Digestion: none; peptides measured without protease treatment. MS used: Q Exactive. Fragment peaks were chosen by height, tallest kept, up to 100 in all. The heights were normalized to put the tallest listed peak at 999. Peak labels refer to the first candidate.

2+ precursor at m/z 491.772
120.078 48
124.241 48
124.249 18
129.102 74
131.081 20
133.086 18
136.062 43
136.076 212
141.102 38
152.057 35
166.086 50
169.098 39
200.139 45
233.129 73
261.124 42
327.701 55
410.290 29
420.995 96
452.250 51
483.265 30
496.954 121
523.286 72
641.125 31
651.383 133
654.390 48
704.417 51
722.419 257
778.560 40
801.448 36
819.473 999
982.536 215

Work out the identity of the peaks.
136.076 = imm Y, 141.102 = internal PA-28, 166.086 = y1, 169.098 = internal PA, 200.139 = internal AK, 233.129 = a2, 261.124 = b2, 452.250 = y4, 523.286 = y5, 651.383 = y6, 722.419 = y7, 819.473 = y8, 982.536 = precursor

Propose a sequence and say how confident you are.
YPAKAKGTF
Assignment confidence: 0.99

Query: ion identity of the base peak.
m/z 819.473 is identified as y8, representing the last 8 residues (PAKAKGTF), charge 1+.

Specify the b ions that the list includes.
b2.

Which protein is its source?
Dolichyl-diphosphooligosaccharide--protein glycosyltransferase subunit 2 (RPN2, P04844), residues 398 to 406.

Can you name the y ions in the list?
y1, y4, y5, y6, y7 and y8.